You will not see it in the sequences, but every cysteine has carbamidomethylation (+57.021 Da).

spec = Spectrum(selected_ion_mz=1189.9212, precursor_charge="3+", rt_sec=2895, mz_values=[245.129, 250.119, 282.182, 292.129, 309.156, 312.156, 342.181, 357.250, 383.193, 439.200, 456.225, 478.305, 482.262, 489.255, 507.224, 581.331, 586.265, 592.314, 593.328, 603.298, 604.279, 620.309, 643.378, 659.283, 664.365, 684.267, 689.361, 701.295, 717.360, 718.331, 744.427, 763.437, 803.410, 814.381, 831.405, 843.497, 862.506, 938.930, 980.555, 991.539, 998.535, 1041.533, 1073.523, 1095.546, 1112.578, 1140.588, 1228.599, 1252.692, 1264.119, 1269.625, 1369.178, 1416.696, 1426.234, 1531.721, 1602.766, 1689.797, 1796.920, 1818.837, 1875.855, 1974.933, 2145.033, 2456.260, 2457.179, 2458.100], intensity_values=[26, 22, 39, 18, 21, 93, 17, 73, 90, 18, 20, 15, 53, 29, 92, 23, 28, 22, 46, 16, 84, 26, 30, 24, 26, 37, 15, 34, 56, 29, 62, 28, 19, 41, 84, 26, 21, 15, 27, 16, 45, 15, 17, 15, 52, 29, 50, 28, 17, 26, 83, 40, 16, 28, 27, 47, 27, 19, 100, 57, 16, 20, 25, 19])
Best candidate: NPPFFDIPLAPVDAVVGESADFECHVTGTQPIK (confidence 99%)
Molecular formula: C162H243N39O50S
Calculated monoisotopic mass: 3566.7392 Da
Precursor error: +0.7 ppm
Observed mass: 3566.742 Da
Fragment annotation: {"internal-PF": 245.129, "internal-PLA": 282.182, "b3-NH3": 292.129, "b3": 309.156, "internal-PVD": 312.156, "internal-PPF": 342.181, "y3": 357.250, "internal-APVD": 383.193, "b4-NH3": 439.200, "b4": 456.225, "internal-PLAPV": 478.305, "y9-NH3²⁺": 482.262, "internal-PFFD": 507.224, "internal-PVDAVV": 581.331, "b5-NH3": 586.265, "internal-PLAPVD": 593.328, "b5": 603.298, "internal-PPFFD": 604.279, "internal-PFFDI": 620.309, "y6": 643.378, "b6-NH3": 701.295, "internal-PPFFDI": 717.360, "y7": 744.427, "a7": 803.410, "b7-NH3": 814.381, "b7": 831.405, "y8": 843.497, "y9": 980.555, "b9": 1041.533, "b10-NH3": 1095.546, "b10": 1112.578, "y10": 1140.588, "y23²⁺": 1228.599, "y24²⁺": 1264.119, "y11": 1269.625, "y26²⁺": 1369.178, "y12": 1416.696, "y13": 1531.721, "y14": 1602.766, "y15": 1689.797, "y16": 1818.837, "y17": 1875.855, "y18": 1974.933, "y20": 2145.033}

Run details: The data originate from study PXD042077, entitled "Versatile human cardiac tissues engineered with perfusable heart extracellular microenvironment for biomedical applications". Taxonomy: Sus scrofa domesticus. Experimental condition: material: decellularized heart extracellular matrix hydrogel. Proteins were subjected to digestion with trypsin. The mass spectrometer used was Q Exactive HF, with HCD as the fragmentation method.